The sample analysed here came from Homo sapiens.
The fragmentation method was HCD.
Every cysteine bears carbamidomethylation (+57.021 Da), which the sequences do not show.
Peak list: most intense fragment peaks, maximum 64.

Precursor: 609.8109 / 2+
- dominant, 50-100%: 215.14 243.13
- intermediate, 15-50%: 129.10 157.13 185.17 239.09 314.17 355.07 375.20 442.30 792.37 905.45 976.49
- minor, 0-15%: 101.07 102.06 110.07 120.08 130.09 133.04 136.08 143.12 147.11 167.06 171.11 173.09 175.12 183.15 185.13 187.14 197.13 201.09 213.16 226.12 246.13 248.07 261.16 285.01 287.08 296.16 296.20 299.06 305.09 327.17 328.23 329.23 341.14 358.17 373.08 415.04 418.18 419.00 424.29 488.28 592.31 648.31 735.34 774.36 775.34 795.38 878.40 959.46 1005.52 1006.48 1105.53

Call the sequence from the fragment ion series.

A neutral mass of 1217.607 Da follows from the precursor at m/z 609.8109 with charge 2+.

y series, read from the C-terminus, starting from water plus a proton (19.018):
y1 147.11: +128.09 = K
y2 261.16: +114.05 = N
y3 375.20: +114.04 = N
y4 488.28: +113.08 = L/I
y5 648.31: +160.03 = C(+57.02)
y6 735.34: +87.03 = S
y7 792.37: +57.03 = G
y8 905.45: +113.08 = L/I
y9 976.49: +71.04 = A
y10 1105.53: +129.04 = E
From the last y ion to the intact peptide (MH+): 113.08 = L/I

b ions, from the N-terminus, starting at a proton (1.007):
b2 243.13: +242.12 = possibly E + L/I, or K + N
b3 314.17: +71.04 = A

The matched peptide is LEALGSCLNNK, calculated mass 1217.607 Da. The masses do not tell L from I, so that choice is not read from the ladders.

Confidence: high
Annotation: 102.06 imm E, 129.10 y1-H2O+, 130.09 y1-NH3+, 133.04 imm C(cam), 143.12 int LG-CO, 147.11 y1+, 157.13 int AL-CO, 171.11 int LG, 173.09 int EA-CO, 185.13 int AL, 201.09 int EA, 215.14 a2+, 243.13 b2+, 248.07 int SC, 261.16 y2+, 287.08 int GSC-H2O, 296.16 b3-H2O+, 305.09 int GSC, 314.17 b3+, 358.17 y3-NH3+, 375.20 y3+, 418.18 int LGSC, 488.28 y4+, 648.31 y5+, 735.34 y6+, 774.36 y7-H2O+, 775.34 y7-NH3+, 792.37 y7+, 905.45 y8+, 959.46 y9-NH3+, 976.49 y9+, 1105.53 y10+